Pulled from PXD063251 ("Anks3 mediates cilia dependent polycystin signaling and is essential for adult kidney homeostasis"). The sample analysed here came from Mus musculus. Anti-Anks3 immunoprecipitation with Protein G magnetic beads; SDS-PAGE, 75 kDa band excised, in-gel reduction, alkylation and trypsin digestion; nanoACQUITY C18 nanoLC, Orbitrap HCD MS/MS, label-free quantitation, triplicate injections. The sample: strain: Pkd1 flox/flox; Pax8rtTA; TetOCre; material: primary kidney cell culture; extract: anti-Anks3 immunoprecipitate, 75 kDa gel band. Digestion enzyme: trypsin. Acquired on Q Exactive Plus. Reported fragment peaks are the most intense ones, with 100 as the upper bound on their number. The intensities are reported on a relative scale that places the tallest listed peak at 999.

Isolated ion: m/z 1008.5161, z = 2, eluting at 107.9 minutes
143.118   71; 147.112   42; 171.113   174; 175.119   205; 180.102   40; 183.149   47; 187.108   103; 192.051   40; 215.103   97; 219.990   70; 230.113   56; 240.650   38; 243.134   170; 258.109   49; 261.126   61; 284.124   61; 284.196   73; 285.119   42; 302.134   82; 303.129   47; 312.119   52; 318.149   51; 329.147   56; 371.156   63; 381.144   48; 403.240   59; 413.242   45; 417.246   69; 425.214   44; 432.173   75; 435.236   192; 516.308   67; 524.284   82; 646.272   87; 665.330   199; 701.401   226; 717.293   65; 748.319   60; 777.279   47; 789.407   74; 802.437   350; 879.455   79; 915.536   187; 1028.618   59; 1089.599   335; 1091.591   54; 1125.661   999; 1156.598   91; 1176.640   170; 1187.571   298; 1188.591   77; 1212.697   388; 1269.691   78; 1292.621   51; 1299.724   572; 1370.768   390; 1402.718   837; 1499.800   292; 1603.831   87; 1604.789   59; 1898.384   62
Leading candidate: DVSSQEASSPLLTGQVLER
Estimated confidence: firm
Formula: C84H142N24O33
Precursor mass error: +0.3 ppm
Explained intensity: 56%
Bonds covered: 14 of 18
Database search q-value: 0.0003
Measured neutral mass: 2015.018 Da
What each peak is: 175.119: y1+ | 417.246: y3+ | 516.308: y4+ | 701.401: y6+ | 802.437: y7+ | 915.536: y8+ | 1028.618: y9+ | 1125.661: y10+ | 1212.697: y11+ | 1299.724: y12+ | 1370.768: y13+ | 1499.800: y14+ | 215.103: b2+ | 302.134: b3+ | 646.272: b6+ | 717.293: b7+ | 284.124: b3-H2O+ | 371.156: b4-H2O+ | 187.108: a2+ | 230.113: int QE-CO | 243.134: int LE | 258.109: int QE | 285.119: int SSQ-H2O | 303.129: int SSQ | 329.147: int QEA | 432.173: int SSQE
Apparently also in the isolation window: AVLESNPESPITITEPYR, charge 2, m/z 1008.52; its peaks: 171.113: b2+ | 284.196: b3+ | 413.242: b4+ | 435.236: y3+ | 665.330: y5+ | 879.455: y7+ | 1089.599: y9+ | 1402.718: y12+